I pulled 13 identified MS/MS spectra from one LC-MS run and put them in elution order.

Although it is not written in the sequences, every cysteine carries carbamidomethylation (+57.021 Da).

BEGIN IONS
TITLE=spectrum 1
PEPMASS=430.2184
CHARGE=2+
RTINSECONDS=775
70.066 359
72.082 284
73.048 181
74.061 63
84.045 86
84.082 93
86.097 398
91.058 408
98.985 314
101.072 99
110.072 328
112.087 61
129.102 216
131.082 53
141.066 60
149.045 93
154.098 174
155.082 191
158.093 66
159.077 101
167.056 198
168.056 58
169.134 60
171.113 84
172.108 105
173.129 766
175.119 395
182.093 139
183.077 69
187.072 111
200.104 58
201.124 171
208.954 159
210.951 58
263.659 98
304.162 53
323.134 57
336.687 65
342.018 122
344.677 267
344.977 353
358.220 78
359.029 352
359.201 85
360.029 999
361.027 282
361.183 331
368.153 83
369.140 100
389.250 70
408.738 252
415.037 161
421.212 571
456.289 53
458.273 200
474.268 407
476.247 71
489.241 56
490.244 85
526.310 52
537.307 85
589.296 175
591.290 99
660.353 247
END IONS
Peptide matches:
- QAADLGER (confident, 99%)
Mass error: +3.1 ppm
Explained peaks:
175.119 y1 +R
304.162 y2 +E
361.183 y3 +G
474.268 y4 +L
589.296 y5 +D
200.104 b2 +QA
158.093 y1-NH3
182.093 b2-H2O
183.077 b2-NH3
369.140 b4-NH3
101.072 a1
172.108 a2
421.212 prec-H2O++
84.045 imm. E-H2O
86.097 imm. L/I
112.087 imm. R-NH3

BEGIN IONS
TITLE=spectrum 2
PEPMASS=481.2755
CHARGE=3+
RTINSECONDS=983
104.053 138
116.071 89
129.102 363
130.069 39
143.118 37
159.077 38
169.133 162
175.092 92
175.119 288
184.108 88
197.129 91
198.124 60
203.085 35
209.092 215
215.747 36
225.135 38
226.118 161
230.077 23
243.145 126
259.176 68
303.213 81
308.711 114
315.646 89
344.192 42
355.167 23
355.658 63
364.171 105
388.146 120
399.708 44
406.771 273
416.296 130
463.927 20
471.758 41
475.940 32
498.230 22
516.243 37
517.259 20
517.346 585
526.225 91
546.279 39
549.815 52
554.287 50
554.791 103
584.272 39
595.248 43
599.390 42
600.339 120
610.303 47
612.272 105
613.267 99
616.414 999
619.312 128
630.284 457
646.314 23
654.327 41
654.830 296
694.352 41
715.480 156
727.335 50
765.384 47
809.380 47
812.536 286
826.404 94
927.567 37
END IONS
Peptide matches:
- NKTGNDPVVTLKR (fairly confident, 95%)
Mass error: -0.1 ppm
Explained peaks:
175.119 y1 +R
303.213 y2 +K
416.296 y3 +L
517.346 y4 +T
259.176 y4++
616.414 y5 +V
308.711 y5++
715.480 y6 +V
812.536 y7 +P
406.771 y7++
927.567 y8 +D
549.815 y10++ +GN
600.339 y11++ +T
243.145 b2 +NK
344.192 b3 +T
630.284 b6 +GND
315.646 b6++
727.335 b7 +P
364.171 b7++
826.404 b8 +V
599.390 y5-NH3
225.135 b2-H2O
226.118 b2-NH3
498.230 b5-NH3
612.272 b6-H2O
355.167 b7-H2O++
355.658 b7-NH3++
809.380 b8-NH3
159.077 internal TG
169.133 internal PV-CO
197.129 internal PV
230.077 internal ND
388.146 internal TGND

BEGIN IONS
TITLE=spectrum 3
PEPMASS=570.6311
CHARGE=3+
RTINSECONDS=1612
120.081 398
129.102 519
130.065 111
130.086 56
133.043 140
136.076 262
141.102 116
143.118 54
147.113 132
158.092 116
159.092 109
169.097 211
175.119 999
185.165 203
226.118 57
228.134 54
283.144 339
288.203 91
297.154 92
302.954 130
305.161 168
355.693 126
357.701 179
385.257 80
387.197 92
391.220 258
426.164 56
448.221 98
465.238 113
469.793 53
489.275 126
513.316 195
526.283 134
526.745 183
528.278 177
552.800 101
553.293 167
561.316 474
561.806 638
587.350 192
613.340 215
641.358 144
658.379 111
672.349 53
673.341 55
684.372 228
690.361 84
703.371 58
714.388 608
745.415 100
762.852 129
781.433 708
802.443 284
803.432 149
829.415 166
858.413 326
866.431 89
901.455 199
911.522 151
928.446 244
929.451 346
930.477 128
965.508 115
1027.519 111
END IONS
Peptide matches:
- RLEELCGAPASTLHR (confident, 99%)
Mass error: +2.1 ppm
Explained peaks:
175.119 y1 +R
613.340 y5
684.372 y6 +A
781.433 y7 +P
391.220 y7++
528.278 b4
641.358 b5 +L
858.413 b7 +CG
929.451 b8 +A
158.092 y1-NH3
526.745 y10-NH3++
901.455 a8
226.118 internal GAP
297.154 internal GAPA
133.043 imm. C(cam)

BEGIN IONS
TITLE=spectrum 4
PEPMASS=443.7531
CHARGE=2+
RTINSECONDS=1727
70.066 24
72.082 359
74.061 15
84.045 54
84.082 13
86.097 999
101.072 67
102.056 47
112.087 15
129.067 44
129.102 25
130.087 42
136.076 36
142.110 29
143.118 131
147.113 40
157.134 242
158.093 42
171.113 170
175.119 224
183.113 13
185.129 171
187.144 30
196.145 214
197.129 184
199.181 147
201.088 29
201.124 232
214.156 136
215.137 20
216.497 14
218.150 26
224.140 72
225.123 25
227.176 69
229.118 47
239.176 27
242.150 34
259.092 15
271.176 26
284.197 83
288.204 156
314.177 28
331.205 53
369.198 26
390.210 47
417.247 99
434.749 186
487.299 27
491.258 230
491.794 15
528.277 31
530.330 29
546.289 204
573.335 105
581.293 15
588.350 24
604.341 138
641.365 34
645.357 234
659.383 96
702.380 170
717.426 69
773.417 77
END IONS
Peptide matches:
- IAEELGVR (fairly confident, 90%)
- QIVEELR (doubtful, 5%)
Mass error: -0.4 ppm
Explained peaks, assuming the first:
175.119 y1 +R
573.335 y5
702.380 y6 +E
773.417 y7 +A
185.129 b2 +IA
158.093 y1-NH3
157.134 a2
434.749 prec-H2O++
201.088 internal AE
259.092 internal EE
72.082 imm. V
84.045 imm. E-H2O
86.097 imm. L/I
102.056 imm. E
112.087 imm. R-NH3
Probable second peptide in the scan: VALITGGTR, 2+, precursor 444.27. Ions: b2 171.113, b3 284.197, y4 390.210, y5 491.258, y6 604.341, y7 717.426

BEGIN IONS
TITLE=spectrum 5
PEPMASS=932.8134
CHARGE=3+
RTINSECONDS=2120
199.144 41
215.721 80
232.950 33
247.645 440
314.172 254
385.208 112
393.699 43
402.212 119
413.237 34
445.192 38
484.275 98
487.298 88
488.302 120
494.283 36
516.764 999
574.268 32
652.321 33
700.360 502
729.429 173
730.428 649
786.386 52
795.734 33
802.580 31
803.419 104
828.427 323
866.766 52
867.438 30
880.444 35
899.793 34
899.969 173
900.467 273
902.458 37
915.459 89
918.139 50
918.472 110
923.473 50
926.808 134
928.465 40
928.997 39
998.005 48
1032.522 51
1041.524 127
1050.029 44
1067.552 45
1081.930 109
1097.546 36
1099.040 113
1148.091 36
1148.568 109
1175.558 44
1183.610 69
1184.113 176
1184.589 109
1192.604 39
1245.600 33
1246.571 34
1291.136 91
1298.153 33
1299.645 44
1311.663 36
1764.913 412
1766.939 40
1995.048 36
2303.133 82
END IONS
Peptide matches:
- VVDVAVDSPRPTTVGGVDGTAPPDRYR (fairly confident, 90%)
Mass error: -0.7 ppm
Explained peaks:
494.283 y3 +RYR
247.645 y3++
803.419 y6 +PPD
402.212 y6++
1032.522 y9 +GTA
516.764 y9++
574.268 y10++ +D
652.321 y12++ +GV
1050.029 y20++
1192.604 y23++ +AVD
828.427 y24+++ +V
1299.645 y25++ +D
866.766 y25+++
899.793 y26+++ +V
199.144 b2 +VV
314.172 b3 +D
413.237 b4 +V
484.275 b5 +A
1764.913 b18
2303.133 b24
1311.663 b26++ +RY
786.386 y6-NH3
393.699 y6-NH3++
998.005 y19-NH3++
1041.524 y20-NH3++
1099.040 y21-NH3++
1148.091 y22-H2O++
1148.568 y22-NH3++
1183.610 y23-H2O++
1291.136 y25-NH3++
902.458 b19-H2O++
926.808 prec-H2O+++
385.208 internal VDVA
1184.113 y23-H2O++ isotope

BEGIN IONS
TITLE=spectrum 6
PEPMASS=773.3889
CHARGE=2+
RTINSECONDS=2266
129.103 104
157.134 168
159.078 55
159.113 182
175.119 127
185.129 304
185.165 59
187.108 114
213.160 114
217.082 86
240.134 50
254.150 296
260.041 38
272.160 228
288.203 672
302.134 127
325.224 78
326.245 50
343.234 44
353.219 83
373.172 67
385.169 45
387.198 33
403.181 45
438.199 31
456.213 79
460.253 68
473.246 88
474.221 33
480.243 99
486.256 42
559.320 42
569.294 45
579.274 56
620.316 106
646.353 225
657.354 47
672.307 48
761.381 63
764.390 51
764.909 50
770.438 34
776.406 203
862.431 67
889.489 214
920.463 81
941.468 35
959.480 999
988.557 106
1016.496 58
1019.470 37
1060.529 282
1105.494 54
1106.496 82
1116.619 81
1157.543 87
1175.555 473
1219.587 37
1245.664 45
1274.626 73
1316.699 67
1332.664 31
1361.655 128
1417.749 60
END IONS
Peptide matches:
- IASVDTPTDSVGDIR (confident, 99%)
Mass error: -3.2 ppm
Explained peaks:
175.119 y1 +R
288.203 y2 +I
460.253 y4 +GD
559.320 y5 +V
646.353 y6 +S
761.381 y7 +D
862.431 y8 +T
959.480 y9 +P
480.243 y9++
1060.529 y10 +T
1175.555 y11 +D
1274.626 y12 +V
1361.655 y13 +S
185.129 b2 +IA
272.160 b3 +S
486.256 b5 +VD
941.468 y9-H2O
1157.543 y11-H2O
579.274 y11-H2O++
254.150 b3-H2O
353.219 b4-H2O
569.294 b6-H2O
157.134 a2
764.390 prec-H2O++
159.078 internal AS
159.113 internal SV-CO
187.108 internal SV
217.082 internal DT
302.134 internal SVD
373.172 internal ASVD
403.181 internal SVDT

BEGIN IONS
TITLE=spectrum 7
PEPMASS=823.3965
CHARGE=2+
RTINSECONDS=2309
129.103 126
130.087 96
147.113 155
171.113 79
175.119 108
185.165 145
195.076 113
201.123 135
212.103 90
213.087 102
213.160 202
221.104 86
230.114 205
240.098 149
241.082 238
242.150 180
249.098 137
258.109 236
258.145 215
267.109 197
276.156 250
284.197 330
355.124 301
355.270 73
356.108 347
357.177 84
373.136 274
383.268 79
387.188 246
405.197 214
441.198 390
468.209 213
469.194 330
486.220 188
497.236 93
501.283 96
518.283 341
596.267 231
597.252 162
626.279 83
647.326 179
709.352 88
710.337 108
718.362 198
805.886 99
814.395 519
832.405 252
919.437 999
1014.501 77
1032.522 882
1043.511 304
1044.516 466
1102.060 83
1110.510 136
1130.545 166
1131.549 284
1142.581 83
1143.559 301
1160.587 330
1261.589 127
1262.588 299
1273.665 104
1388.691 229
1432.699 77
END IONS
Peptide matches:
- QEDLQLSNAELEEK (confident, 99%)
Mass error: -3.5 ppm
Explained peaks:
147.113 y1 +K
276.156 y2 +E
405.197 y3 +E
518.283 y4 +L
647.326 y5 +E
718.362 y6 +A
832.405 y7 +N
919.437 y8 +S
1032.522 y9 +L
1160.587 y10 +Q
1273.665 y11 +L
1388.691 y12 +D
258.109 b2 +QE
373.136 b3 +D
486.220 b4 +L
814.395 b7 +QLS
129.103 y1-H2O
130.087 y1-NH3
258.145 y2-H2O
387.188 y3-H2O
1143.559 y10-NH3
240.098 b2-H2O
241.082 b2-NH3
355.124 b3-H2O
356.108 b3-NH3
468.209 b4-H2O
469.194 b4-NH3
596.267 b5-H2O
597.252 b5-NH3
709.352 b6-H2O
710.337 b6-NH3
1110.510 b10-H2O
230.114 a2
201.123 internal LS
242.150 internal LQ
357.177 internal DLQ
Probable second peptide in the scan: IVAVMSPATASDAASPR, 2+, precursor 822.42. Ions: y1 175.119, b2 213.160, b3 284.197, b4 383.268, y11 1043.511, y12 1130.545, y13 1261.589

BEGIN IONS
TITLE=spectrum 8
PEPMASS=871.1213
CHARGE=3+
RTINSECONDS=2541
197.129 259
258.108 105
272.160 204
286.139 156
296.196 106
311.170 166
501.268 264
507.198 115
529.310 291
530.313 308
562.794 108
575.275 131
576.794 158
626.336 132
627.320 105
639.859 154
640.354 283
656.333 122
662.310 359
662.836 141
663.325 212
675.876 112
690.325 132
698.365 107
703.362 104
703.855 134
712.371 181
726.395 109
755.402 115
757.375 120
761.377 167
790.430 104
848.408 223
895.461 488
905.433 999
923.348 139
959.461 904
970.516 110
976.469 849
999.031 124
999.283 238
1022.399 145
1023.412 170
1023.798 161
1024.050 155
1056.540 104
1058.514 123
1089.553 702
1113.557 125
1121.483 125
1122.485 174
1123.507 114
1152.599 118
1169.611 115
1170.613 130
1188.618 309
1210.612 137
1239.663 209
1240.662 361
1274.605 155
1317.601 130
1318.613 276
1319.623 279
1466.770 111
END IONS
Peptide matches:
- VATPVNWKQGENVVIAGSVSNDQAK (fairly confident, 90%)
Mass error: +0.7 ppm
Explained peaks:
575.275 y5
662.310 y6 +S
761.377 y7 +V
848.408 y8 +S
905.433 y9 +G
976.469 y10 +A
1089.553 y11 +I
1188.618 y12 +V
1170.613 y22++
272.160 b3 +VAT
1210.612 b11
662.836 b12++ +N
712.371 b13++ +V
757.375 y15-NH3++
1113.557 y21-NH3++
703.362 b13-H2O++
703.855 b13-NH3++
197.129 internal PV
311.170 internal PVN
Probable second peptide in the scan: SGQAAAGEGAAGEAYPVVVEDTAGCDR, 3+, precursor 870.06. Ions: y4 507.198, y8 923.348, y10 1121.483, y12 1317.601

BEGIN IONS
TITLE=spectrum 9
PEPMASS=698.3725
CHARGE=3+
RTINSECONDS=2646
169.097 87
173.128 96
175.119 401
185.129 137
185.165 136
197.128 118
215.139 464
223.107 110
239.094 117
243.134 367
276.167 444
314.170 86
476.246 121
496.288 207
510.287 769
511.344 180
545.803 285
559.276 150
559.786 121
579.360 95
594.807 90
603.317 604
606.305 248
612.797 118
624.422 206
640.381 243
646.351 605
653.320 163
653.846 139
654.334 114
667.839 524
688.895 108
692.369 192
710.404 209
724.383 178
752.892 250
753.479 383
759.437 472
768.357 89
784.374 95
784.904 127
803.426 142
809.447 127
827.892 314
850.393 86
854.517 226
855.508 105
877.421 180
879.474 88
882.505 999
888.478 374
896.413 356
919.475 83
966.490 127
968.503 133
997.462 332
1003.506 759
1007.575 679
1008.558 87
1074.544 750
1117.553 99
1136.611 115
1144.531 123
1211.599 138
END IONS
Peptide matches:
- RLAAVIEEHADELGLAETR (confident, 99%)
Mass error: +2.1 ppm
Explained peaks:
175.119 y1 +R
276.167 y2 +T
476.246 y4 +AE
646.351 y6 +GL
759.437 y7 +L
888.478 y8 +E
1003.506 y9 +D
1074.544 y10 +A
1211.599 y11 +H
606.305 y11++
624.422 b6
882.505 b8 +EE
510.287 b9++ +H
545.803 b10++ +A
603.317 b11++ +D
667.839 b12++ +E
724.383 b13++ +L
752.892 b14++ +G
594.807 b11-NH3++
692.369 prec-H2O+++
185.129 internal LA
314.170 internal LAE
Probable second peptide in the scan: ELVVSSDNDEPTVMYLRK, 3+, precursor 699.01. Ions: b2 243.134, y4 579.360, y5 710.404, y8 1007.575, y9 1136.611

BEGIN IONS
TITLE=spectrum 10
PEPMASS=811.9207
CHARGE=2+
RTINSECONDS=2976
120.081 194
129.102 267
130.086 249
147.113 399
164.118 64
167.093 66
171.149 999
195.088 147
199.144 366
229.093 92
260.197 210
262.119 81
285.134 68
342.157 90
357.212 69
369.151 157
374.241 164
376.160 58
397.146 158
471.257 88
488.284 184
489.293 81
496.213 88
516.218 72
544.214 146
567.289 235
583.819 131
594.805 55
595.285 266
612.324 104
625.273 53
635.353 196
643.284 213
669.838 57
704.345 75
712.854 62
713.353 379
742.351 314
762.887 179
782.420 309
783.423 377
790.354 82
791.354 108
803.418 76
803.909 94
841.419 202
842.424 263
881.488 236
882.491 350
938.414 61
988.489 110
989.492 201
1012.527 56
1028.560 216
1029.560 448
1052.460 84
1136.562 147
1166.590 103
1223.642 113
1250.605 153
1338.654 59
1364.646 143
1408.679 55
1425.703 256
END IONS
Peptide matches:
- VVSDGHFVFFNNLK (confident, 99%)
Mass error: +1.0 ppm
Explained peaks:
147.113 y1 +K
260.197 y2 +L
374.241 y3 +N
488.284 y4 +N
635.353 y5 +F
782.420 y6 +F
881.488 y7 +V
1028.560 y8 +F
712.854 y12++
199.144 b2 +VV
595.285 b6
742.351 b7 +F
841.419 b8 +V
988.489 b9 +F
129.102 y1-H2O
130.086 y1-NH3
357.212 y3-NH3
471.257 y4-NH3
704.345 y12-NH3++
171.149 a2
567.289 a6
167.093 internal GH-CO
195.088 internal GH
229.093 internal NN
262.119 internal FN
285.134 internal HF
342.157 internal GHF
376.160 internal FNN
397.146 internal SDGH
120.081 imm. F

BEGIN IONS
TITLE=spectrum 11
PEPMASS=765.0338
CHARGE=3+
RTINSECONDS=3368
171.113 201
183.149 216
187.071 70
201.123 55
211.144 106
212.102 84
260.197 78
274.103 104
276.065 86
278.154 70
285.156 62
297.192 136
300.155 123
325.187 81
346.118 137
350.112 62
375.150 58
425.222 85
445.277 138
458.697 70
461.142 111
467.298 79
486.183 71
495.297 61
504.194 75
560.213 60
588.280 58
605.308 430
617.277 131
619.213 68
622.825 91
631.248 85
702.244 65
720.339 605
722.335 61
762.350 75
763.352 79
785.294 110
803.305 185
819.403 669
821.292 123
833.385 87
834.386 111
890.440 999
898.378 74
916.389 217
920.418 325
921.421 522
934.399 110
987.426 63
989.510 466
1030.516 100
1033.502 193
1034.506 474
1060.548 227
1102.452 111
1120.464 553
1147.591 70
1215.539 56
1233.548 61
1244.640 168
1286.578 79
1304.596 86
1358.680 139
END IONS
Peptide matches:
- SGETEDTTIADLAVAVDCGQIK (confident, 99%)
Mass error: +0.2 ppm
Explained peaks:
260.197 y2 +IK
445.277 y4 +GQ
605.308 y5 +C
720.339 y6 +D
819.403 y7 +V
890.440 y8 +A
989.510 y9 +V
1060.548 y10 +A
274.103 b3 +SGE
375.150 b4 +T
504.194 b5 +E
934.399 b9
1120.464 b11 +AD
1233.548 b12 +L
1304.596 b13 +A
588.280 y5-NH3
486.183 b5-H2O
803.305 b8-H2O
916.389 b9-H2O
987.426 b10-H2O
1102.452 b11-H2O
1215.539 b12-H2O
1286.578 b13-H2O
171.113 internal AV
187.071 internal GE
276.065 internal DC
300.155 internal IAD
346.118 internal CGQ
461.142 internal DCGQ

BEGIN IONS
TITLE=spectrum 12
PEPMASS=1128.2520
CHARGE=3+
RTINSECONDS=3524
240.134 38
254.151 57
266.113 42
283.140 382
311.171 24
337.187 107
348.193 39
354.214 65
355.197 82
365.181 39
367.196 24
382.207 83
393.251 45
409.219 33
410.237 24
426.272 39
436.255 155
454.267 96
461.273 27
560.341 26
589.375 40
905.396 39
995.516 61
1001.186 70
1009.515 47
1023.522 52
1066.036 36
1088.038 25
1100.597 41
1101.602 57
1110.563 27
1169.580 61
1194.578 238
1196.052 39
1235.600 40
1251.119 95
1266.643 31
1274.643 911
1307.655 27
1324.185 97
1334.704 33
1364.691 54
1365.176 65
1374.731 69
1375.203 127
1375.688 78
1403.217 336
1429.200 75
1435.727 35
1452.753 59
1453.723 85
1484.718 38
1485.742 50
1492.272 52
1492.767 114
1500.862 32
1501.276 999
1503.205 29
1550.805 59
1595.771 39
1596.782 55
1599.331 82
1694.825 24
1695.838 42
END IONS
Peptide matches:
- NAPVPVGTVPIYEALEQVGGRPEALTWEAYR (fairly confident, 90%)
Mass error: -0.5 ppm
Explained peaks:
409.219 y3 +AYR
1009.515 y8
1235.600 y10 +PE
1023.522 y18++
1088.038 y19++ +E
1169.580 y20++ +Y
1274.643 y22++ +PI
1324.185 y23++ +V
1403.217 y25++ +GT
1452.753 y26++ +V
1501.276 y27++ +P
1550.805 y28++ +V
1599.331 y29++ +P
283.140 b3 +NAP
382.207 b4 +V
1492.272 y27-H2O++
1492.767 y27-NH3++
266.113 b3-NH3
365.181 b4-NH3
354.214 a4
254.151 internal PVG
355.197 internal PVGT
454.267 internal PVGTV
Probable second peptide in the scan: ALYIVVCGGGYPADDLPVFVK, 2+, precursor 1127.09. Ions: b3 348.193, y3 393.251, b4 461.273, b5 560.341, y5 589.375, y10 1100.597

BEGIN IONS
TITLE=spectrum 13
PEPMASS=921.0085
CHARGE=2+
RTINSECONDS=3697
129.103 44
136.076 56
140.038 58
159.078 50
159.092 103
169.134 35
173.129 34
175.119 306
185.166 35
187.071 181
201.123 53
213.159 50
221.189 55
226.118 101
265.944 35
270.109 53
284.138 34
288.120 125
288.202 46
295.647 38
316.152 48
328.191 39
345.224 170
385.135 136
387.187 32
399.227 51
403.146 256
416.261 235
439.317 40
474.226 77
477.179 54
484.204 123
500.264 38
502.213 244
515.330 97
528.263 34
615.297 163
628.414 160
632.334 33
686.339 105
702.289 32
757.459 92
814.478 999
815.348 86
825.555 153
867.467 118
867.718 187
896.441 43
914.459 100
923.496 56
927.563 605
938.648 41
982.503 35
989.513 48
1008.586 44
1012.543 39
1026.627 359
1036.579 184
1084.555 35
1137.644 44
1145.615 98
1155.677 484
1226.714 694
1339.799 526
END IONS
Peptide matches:
- DATDVLAEVLGELVAGLR (confident, 99%)
Mass error: +4.5 ppm
Explained peaks:
175.119 y1 +R
288.202 y2 +L
345.224 y3 +G
416.261 y4 +A
515.330 y5 +V
628.414 y6 +L
757.459 y7 +E
814.478 y8 +G
927.563 y9 +L
1026.627 y10 +V
1155.677 y11 +E
1226.714 y12 +A
1339.799 y13 +L
187.071 b2 +DA
288.120 b3 +T
403.146 b4 +D
502.213 b5 +V
615.297 b6 +L
686.339 b7 +A
914.459 b9 +EV
1084.555 b11 +LG
328.191 y3-NH3
1137.644 y11-H2O
270.109 b3-H2O
385.135 b4-H2O
484.204 b5-H2O
896.441 b9-H2O
159.078 a2
185.166 internal VL-CO
213.159 internal VL
316.152 internal TDV
387.187 internal ATDV
399.227 internal DVLA

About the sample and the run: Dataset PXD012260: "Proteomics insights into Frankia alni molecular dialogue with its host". Sample from Frankia alni ACN14a. The sample: strain: ACN14a. Digestion: trypsin. Acquisition instrument: Q Exactive.